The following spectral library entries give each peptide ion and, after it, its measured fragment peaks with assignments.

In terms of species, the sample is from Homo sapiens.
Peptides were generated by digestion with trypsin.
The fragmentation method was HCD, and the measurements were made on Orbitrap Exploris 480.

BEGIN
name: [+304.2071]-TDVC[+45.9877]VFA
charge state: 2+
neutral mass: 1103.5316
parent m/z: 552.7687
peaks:
120.081 ... 100% Imm-F
122.009 ... 11%
136.076 ... 11%
142.075 ... 4%
155.634 ... 4%
158.033 ... 3%
183.987 ... 4%
207.406 ... 4%
226.667 ... 11%
230.170 ... 5%
237.123 ... 12% y2
240.533 ... 4%
305.215 ... 9% cleaved tag
329.739 ... 4%
333.210 ... 5%
363.788 ... 4%
372.451 ... 5%
404.282 ... 5%
406.263 ... 7% b1
449.310 ... 3%
454.213 ... 5%
521.289 ... 44% b2
524.365 ... 4%
556.550 ... 4%
568.367 ... 4%
588.618 ... 4%
592.363 ... 4% a3
620.356 ... 33% b3
666.379 ... 7%
674.294 ... 5%
689.379 ... 12%
741.360 ... 7% a4
769.353 ... 23% b4
778.385 ... 5%
1118.880 ... 5%
END
Conf.: probable, 95%

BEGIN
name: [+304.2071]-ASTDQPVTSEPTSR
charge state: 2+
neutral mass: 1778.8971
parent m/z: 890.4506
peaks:
112.051 ... 17%
153.202 ... 14%
158.279 ... 14%
175.119 ... 37% y1
226.666 ... 42%
230.171 ... 41%
245.124 ... 15% y2-17
267.346 ... 16%
286.191 ... 15%
305.215 ... 19% cleaved tag
332.615 ... 18%
348.257 ... 17% a1
353.926 ... 14%
371.153 ... 15%
376.252 ... 34% b1
390.005 ... 19%
449.451 ... 15%
460.252 ... 100% y4
508.183 ... 18%
564.342 ... 16%
666.996 ... 16%
679.358 ... 46% b4
777.377 ... 17% y7
807.420 ... 40% b5
951.608 ... 17%
973.498 ... 29% y9
1044.168 ... 16%
1083.553 ... 17% y10-18
1084.530 ... 52% y10-17
1101.556 ... 53% y10
1210.231 ... 22%
1280.628 ... 17%
1384.883 ... 16%
1619.782 ... 50%
1622.772 ... 30%
1623.790 ... 44%
1624.792 ... 48%
END
Conf.: confident, 99%

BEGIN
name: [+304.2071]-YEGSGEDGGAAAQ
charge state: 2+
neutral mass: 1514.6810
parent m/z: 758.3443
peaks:
113.517 ... 10%
115.087 ... 18%
145.086 ... 10%
147.077 ... 95% y1
160.929 ... 12%
170.463 ... 11%
175.119 ... 21%
179.170 ... 15%
187.071 ... 20%
193.676 ... 11%
195.884 ... 10%
201.087 ... 15% y2-17
212.102 ... 11%
215.430 ... 11%
218.114 ... 48% y2
226.666 ... 26%
230.077 ... 19% int(DGG)
230.171 ... 84%
232.177 ... 14%
233.180 ... 23%
233.292 ... 10%
240.080 ... 12%
252.133 ... 11%
265.943 ... 9%
305.215 ... 78% cleaved tag
325.151 ... 10%
333.984 ... 11%
359.336 ... 10%
362.236 ... 100%
392.248 ... 12%
405.278 ... 33%
433.273 ... 94%
455.217 ... 10%
468.278 ... 32% b1
490.293 ... 18%
506.324 ... 22%
512.729 ... 13%
534.321 ... 51%
591.341 ... 40%
597.320 ... 21% b2
609.350 ... 14%
617.248 ... 13%
636.329 ... 13% b3-18
654.340 ... 37% b3
695.036 ... 11%
741.372 ... 37% b4
798.393 ... 23% b5
899.443 ... 12%
909.427 ... 16% b6-18
1042.465 ... 23% b7
1135.135 ... 13%
1156.512 ... 19% b9
1420.655 ... 13%
1469.440 ... 16%
END
Conf.: confident, 99%